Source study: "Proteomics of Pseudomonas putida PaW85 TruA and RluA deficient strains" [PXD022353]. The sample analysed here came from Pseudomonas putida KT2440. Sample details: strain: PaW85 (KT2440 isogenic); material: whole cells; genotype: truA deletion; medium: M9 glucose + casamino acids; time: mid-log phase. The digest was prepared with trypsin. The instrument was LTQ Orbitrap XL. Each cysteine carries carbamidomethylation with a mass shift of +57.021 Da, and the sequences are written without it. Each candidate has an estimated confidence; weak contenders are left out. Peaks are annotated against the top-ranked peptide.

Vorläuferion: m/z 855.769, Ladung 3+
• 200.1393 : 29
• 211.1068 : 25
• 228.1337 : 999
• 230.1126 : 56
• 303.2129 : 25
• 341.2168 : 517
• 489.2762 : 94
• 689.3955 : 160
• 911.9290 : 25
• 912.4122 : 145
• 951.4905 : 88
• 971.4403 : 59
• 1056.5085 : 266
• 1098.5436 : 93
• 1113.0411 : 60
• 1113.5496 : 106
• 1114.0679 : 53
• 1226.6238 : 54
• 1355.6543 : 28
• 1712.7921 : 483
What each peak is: 303.2129 = y2 | 489.2762 = y4 | 689.3955 = y6 | 951.4905 = y8 | 1098.5436 = y9 | 1226.6238 = y10 | 1355.6543 = y11 | 1712.7921 = y14 | 971.4403 = y16++ | 1056.5085 = y18++ | 1113.0411 = y19++ | 228.1337 = b2 | 341.2168 = b3 | 911.9290 = y15-H2O++ | 912.4122 = y15-NH3++ | 211.1068 = b2-NH3 | 200.1393 = a2 | 230.1126 = TQ internal | 1113.5496 = y19++ isotope
Proposed sequence: INLLGLTQPEMEQFFDSIGEKR 99%
Formula: C114H181N29O36S
Calculated monoisotopic mass: 2564.2945 Da
Intensity explained: 98%
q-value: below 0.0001
Taxon: Pseudomonas putida
Residues whose order the peaks leave open: I1-N2, G5-L6, T7-Q8, P9-M11, F15-D16, S17-I18, G19-E20, K21-R22